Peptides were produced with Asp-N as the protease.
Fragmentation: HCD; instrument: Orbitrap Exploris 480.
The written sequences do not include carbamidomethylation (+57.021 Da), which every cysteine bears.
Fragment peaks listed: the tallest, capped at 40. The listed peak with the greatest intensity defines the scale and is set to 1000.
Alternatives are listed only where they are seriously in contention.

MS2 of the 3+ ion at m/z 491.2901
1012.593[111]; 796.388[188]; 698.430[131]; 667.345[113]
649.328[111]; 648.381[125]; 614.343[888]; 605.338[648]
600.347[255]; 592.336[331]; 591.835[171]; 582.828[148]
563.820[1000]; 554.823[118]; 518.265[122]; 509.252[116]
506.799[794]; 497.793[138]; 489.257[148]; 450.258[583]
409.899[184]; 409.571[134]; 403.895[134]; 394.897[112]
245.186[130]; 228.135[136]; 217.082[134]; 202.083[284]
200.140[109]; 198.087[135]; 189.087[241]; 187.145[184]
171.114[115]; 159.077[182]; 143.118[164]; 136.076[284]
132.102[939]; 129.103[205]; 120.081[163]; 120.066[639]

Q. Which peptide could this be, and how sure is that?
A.
1. DRKKAVSNINTLL - confident, 99%

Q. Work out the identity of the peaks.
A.
132.102 → y1
245.186 → y2
698.430 → b6
450.258 → b8(2+)
1012.593 → b9
506.799 → b9(2+)
563.820 → b10(2+)
614.343 → b11(2+)
497.793 → b9-H2O(2+)
605.338 → b11-H2O(2+)
143.118 → AV-CO internal
171.114 → AV internal
200.140 → KA internal
202.083 → SN internal
228.135 → NI internal

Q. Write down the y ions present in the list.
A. y1 and y2.

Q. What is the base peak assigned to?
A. m/z 563.820 is assigned as b10(2+), that is, the first 10 residues (DRKKAVSNIN), charge 2+.

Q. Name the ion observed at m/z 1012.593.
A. m/z 1012.593 is identified as b9, representing the first 9 residues (DRKKAVSNI), charge 1+.